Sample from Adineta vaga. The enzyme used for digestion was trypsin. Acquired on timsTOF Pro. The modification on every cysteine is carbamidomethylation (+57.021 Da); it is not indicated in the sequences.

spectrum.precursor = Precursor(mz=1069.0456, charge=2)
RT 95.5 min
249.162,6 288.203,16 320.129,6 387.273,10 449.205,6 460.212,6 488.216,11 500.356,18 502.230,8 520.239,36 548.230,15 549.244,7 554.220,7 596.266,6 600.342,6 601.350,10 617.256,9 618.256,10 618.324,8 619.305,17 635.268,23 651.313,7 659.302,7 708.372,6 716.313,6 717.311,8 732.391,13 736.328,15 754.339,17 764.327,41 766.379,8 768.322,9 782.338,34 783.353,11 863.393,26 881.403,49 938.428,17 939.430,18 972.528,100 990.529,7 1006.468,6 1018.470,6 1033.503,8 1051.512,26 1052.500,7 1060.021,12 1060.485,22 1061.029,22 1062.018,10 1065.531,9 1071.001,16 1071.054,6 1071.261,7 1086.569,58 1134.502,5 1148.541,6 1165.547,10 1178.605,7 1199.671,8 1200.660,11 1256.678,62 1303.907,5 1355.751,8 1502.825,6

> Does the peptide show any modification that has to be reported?
No reportable modification.

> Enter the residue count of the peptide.
Its length is 19 residues.

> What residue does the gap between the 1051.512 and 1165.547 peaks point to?
The distance between the peaks is 114.035, which fits the residue mass of asparagine (N), 114.043.

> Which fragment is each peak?
mz,ion
288.20,y2 +LR
387.27,y3 +V
500.36,y4 +L
972.53,y8
1086.57,y9 +N
1199.67,y10 +L
600.34,y10++
1256.68,y11 +G
1355.75,y12 +V
1502.83,y13 +F
548.23,b5
635.27,b6 +S
782.34,b7 +F
881.40,b8 +V
938.43,b9 +G
1051.51,b10 +L
1165.55,b11 +N
617.26,b6-H2O
764.33,b7-H2O
863.39,b8-H2O
1033.50,b10-H2O
1148.54,b11-NH3
520.24,a5
754.34,a7
1060.02,precursor-H2O++
939.43,b9 isotope

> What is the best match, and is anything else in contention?
DLDGFSFVGLNPCNTLVLR - 0.99

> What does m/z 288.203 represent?
mz=288.203; ion=y2; description=the last 2 residues (LR), charge 1+

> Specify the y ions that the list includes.
y2, y3, y4, y8, y9, y10, y11, y12 and y13.

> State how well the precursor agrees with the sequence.
Error +4.3 ppm vs. calculated m/z 1069.0410.